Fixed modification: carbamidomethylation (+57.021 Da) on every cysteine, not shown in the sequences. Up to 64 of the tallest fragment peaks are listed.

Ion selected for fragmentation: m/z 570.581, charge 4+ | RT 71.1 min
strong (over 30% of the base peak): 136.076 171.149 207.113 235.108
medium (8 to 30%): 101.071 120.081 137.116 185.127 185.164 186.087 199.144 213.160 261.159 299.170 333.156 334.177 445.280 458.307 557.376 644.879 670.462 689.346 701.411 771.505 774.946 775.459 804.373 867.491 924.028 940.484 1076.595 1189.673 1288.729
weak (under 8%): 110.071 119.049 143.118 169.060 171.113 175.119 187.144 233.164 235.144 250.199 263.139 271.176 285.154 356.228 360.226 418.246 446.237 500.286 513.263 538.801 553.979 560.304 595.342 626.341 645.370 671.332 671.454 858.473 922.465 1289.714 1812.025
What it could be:
* AYVVLGQFLVLK(+8.01)K(+8.01)DEDLFR(+10.01): 99%
Elemental formula: C89[13C]18H169N17[15N]8O28
Explained intensity: 80%
Bonds covered: 15 of 18
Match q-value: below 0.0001
Protein: Barrier-to-autointegration factor (BANF1, O75531)
Position in protein: 42-60
Protein's organism: Homo sapiens
Observed mass: 2278.295 Da
Order taken from the database: A1-Y2, G6-Q7, L17-F18
Peak assignments: 101.07 imm Q, 120.08 imm F, 136.08 imm Y, 143.12 int LG-CO, 171.11 int LG, 171.15 int VV-CO, 185.13 y1, 185.16 int VL-CO, 186.09 int GQ, 199.14 int VV, 207.11 a2, 213.16 int VL, 233.16 int FL-CO, 235.11 b2, 235.14 int YV-CO, 250.20 int LK(+8.01), 261.16 int FL, 263.14 int YV, 299.17 int LGQ, 333.16 int GQF, 334.18 b3, 360.23 int FLV, 445.28 y3, 446.24 int LGQF, 538.80 y8++, 560.30 y4, 595.34 y9++, 644.88 y10++, 671.33 y5-H2O, 689.35 y5, 701.41 y11++, 774.95 y12++, 804.37 y6, 858.47 y14-H2O++, 867.49 y14++, 922.47 y7-H2O, 924.03 y15++, 940.48 y7, 1076.60 y8, 1189.67 y9, 1288.73 y10

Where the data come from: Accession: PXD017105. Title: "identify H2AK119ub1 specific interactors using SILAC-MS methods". The biological source of the sample is Homo sapiens. Conditions of this sample: strain: HEK293T; material: nuclear extract pull-down; extract: mononucleosome pull-down, in-gel digest; bait: H2AK119ub1 mononucleosome and unmodified H2A mononucleosome mixed. Peptides were generated by digestion with trypsin. Fragmentation: HCD; instrument: Q Exactive.